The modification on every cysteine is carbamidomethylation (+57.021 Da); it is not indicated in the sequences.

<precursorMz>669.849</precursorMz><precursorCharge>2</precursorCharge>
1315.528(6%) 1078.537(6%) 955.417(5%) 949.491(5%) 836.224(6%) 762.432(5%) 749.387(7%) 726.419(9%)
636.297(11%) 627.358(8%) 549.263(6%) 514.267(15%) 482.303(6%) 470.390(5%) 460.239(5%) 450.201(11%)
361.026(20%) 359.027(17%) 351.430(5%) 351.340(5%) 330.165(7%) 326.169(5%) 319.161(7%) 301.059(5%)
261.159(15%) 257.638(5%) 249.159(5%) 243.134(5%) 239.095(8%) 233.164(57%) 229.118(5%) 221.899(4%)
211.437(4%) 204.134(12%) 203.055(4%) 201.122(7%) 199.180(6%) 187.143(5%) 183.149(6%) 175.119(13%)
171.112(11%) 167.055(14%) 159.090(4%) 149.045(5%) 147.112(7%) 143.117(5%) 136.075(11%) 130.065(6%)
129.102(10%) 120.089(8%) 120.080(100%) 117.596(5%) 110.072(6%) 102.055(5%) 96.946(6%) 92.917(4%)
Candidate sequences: {"FLESLLSVMDGK": "99%"}
Modifications: none; Elemental formula: C60H99N13O19S; Share of listed intensity explained: 50%; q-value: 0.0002; Organism: Nitrospira moscoviensis; Measured neutral mass: 1337.683 Da; Stretches of unproven order: F1-L2, S4-L5
Assigned peaks: 147.112 (y1), 204.134 (y2), 319.161 (y3), 450.201 (y4), 549.263 (y5), 636.297 (y6), 749.387 (y7), 949.491 (y9), 1078.537 (y10), 261.159 (b2), 129.102 (y1-H2O), 233.164 (a2), 201.122 (internal SL), 243.134 (internal LE), 330.165 (internal LES), 102.055 (imm E), 120.080 (imm F)

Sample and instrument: Taxon: Nitrospira moscoviensis. The sample: run type: fraction series; strain: M-1; genome: NZ_CP011801.1; material: cells; medium: NOB mineral salts medium with nitrite; setting: membrane bioreactor, steady state; extract: soluble protein fraction, high pH reversed-phase fractionated; fraction: high pH fraction 7. Digested with trypsin. The peptides were measured on Q Exactive.